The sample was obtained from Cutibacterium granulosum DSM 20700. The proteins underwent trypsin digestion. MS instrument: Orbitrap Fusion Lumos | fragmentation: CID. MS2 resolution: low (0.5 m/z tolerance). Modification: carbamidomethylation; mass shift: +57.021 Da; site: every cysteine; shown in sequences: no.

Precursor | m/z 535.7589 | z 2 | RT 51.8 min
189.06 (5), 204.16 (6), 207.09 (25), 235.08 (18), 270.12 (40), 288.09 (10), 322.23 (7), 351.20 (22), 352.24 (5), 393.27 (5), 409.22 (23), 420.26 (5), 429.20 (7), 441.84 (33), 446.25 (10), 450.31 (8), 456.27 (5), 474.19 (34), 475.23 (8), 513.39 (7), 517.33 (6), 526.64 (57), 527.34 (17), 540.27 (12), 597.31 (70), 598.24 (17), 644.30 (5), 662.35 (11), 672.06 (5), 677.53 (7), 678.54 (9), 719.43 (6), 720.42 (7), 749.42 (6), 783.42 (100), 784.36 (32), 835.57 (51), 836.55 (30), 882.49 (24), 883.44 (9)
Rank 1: STVWGMSFR
Reliability: confident
PTMs: none
Formula: C48H71N13O13S
Precursor mass error: +1.6 ppm
Matched intensity: 69%
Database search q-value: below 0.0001
Measured neutral mass: 1069.503 Da
Interpreted peaks: 322.23: y2; 409.22: y3; 540.27: y4; 597.31: y5; 783.42: y6; 882.49: y7; 441.84: y7^2+; 189.06: b2; 288.09: b3; 474.19: b4; 662.35: b6; 749.42: b7; 270.12: b3-H2O; 456.27: b4-H2O; 513.39: b5-H2O; 644.30: b6-H2O; 446.25: a4; 526.64: precursor-H2O^2+; 475.23: b4 13C; 598.24: y5 13C; 784.36: y6 13C; 883.44: y7 13C